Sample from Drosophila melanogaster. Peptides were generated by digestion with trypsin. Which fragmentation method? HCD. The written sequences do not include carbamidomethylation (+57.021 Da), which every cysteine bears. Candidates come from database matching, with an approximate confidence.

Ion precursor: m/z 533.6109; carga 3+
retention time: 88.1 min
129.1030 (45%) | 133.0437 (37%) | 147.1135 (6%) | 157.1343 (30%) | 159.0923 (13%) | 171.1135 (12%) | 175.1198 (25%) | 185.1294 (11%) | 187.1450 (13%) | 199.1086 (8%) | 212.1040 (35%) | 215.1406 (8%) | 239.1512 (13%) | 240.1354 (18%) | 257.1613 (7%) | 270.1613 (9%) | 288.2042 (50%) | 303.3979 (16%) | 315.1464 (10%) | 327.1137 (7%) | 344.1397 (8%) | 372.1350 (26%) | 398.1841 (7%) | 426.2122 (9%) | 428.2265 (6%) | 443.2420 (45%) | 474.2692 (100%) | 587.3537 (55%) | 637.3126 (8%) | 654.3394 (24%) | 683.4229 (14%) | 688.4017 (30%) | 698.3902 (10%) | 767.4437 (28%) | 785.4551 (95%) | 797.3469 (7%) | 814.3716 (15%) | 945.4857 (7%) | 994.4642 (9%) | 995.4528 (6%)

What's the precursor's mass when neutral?
1597.811 Da [(m/z − 1.00728) × 3].

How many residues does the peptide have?
13 residues long.

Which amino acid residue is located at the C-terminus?
Arginine (R)

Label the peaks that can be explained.
133.0437: imm(C(cam))
159.0923: imm(W)
171.1135: IG internal
175.1198: y1
187.1450: TI-CO internal
199.1086: PT internal
212.1040: PN internal
215.1406: TI internal
239.1512: b2-H2O
240.1354: b2-NH3
257.1613: b2
288.2042: y2
315.1464: QW internal
372.1350: PNC internal
398.1841: WPN internal
426.2122: b3-NH3
443.2420: b3
474.2692: y4
587.3537: y5
637.3126: b5-NH3
654.3394: b5
688.4017: y6
767.4437: y7-H2O
785.4551: y7
797.3469: b6-NH3
814.3716: b6
945.4857: y8
994.4642: b8-H2O
995.4528: b8-NH3

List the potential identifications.
KQWPNCPTIGEIR (confidence 0.99)

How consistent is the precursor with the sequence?
Calculated m/z: 533.6084; error: +4.6 ppm.

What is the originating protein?
Cathepsin B, isoform A (CtsB, Q9VY87), residues 95 to 107.